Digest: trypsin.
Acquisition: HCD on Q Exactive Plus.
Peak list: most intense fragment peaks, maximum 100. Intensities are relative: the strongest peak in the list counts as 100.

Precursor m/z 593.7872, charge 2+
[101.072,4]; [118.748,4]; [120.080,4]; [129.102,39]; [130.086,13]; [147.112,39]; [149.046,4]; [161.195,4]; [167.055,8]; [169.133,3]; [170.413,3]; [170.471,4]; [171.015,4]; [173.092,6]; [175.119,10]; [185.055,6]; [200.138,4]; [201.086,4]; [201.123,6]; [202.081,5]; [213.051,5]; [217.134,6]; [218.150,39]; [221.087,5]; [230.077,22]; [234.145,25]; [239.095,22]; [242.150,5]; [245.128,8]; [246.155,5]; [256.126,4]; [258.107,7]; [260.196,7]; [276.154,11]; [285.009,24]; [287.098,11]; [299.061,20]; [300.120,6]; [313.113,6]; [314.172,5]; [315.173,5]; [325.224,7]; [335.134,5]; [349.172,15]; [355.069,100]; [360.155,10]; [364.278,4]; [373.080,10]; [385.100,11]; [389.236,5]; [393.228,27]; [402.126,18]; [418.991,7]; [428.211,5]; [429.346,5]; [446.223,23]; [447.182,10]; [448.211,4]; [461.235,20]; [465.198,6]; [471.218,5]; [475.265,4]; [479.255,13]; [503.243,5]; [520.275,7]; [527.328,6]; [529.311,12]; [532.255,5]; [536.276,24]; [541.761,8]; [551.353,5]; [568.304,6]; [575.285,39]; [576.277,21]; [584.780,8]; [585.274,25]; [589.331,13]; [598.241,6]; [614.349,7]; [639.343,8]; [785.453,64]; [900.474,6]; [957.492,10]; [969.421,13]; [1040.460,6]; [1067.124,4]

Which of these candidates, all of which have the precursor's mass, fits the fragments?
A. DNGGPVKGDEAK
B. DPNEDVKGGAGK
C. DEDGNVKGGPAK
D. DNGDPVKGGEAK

Answer: D
Ion types: b and y; matched: 10 for A, 3 for B, 5 for C and 16 for D.

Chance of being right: 99%
Peak assignments: 129.10 = y(1)-H2O | 130.09 = y(1)-NH3 | 147.11 = y(1) | 200.14 = y(2)-H2O | 201.12 = y(2)-NH3 | 202.08 = a(2) | 213.05 = b(2)-NH3 | 218.15 = y(2) | 230.08 = b(2) | 258.11 = internal-GEA | 287.10 = b(3) | 325.22 = internal-PVK | 385.10 = b(4)-NH3 | 393.23 = y(8)²⁺ | 402.13 = b(4) | 461.24 = y(5) | 479.26 = y(10)²⁺ | 536.28 = y(11)²⁺ | 568.30 = internal-PVKGGE | 584.78 = precursor-H2O²⁺ | 585.27 = precursor-NH3²⁺ | 589.33 = y(6) | 598.24 = b(6) | 785.45 = y(8) | 900.47 = y(9) | 957.49 = y(10) | 969.42 = b(10) | 1040.46 = b(11)